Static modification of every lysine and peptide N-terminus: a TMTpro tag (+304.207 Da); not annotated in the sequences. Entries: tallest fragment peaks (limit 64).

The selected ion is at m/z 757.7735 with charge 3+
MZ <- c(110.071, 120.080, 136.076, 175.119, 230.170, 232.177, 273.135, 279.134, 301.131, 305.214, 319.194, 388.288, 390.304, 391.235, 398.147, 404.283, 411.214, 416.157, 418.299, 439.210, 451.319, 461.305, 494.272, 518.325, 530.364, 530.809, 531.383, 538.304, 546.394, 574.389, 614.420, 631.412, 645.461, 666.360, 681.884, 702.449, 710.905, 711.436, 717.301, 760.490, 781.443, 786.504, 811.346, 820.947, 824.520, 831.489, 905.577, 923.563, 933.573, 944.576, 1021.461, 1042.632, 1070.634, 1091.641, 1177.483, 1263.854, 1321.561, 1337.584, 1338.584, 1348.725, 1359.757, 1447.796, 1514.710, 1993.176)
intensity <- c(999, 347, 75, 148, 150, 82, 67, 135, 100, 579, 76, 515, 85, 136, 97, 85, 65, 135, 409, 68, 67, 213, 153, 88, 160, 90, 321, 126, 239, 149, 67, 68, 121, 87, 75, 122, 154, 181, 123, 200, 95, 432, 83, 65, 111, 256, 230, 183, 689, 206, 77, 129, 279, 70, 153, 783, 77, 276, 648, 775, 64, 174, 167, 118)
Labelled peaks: 279.134 = y2; 711.436 = y3; 824.520 = y4; 418.299 = b1; 531.383 = b2; 786.504 = b5; 933.573 = b6; 1070.634 = b7; 1348.725 = b9; 1447.796 = b10; 1993.176 = b12; 614.420 = b3-H2O; 390.304 = a1; 905.577 = a6; 1042.632 = a7; 416.157 = HYD internal; 439.210 = PGFH internal; 645.461 = VLK internal; 717.301 = PGFHYD internal; 760.490 = DVLK internal; 110.071 = H immonium; 120.080 = F immonium; 136.076 = Y immonium; 305.214 = tag ion
Proposed peptide: LLTPGFHYDVLKPY, confident, 99%
Calculated monoisotopic mass: 2270.2960 Da
Bond coverage: 9 of 13
Protein match: Cytochrome P450 4B1 (Cyp4b1, Q64462)
Residues: 140-153
Precursor neutral mass: 2270.299 Da
Peptide ends: one end was not made by the enzyme
Stretches of unproven order: T3-G5, Y8-D9, P13-Y14

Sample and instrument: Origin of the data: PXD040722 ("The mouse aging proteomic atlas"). The biological material was derived from Mus musculus. Experimental condition: strain: C57BL/6J; genotype: wild type; mixed in run: ages 6, 15, 24 and 30 months. Cleaved with trypsin. These spectra were measured on Orbitrap Fusion Lumos.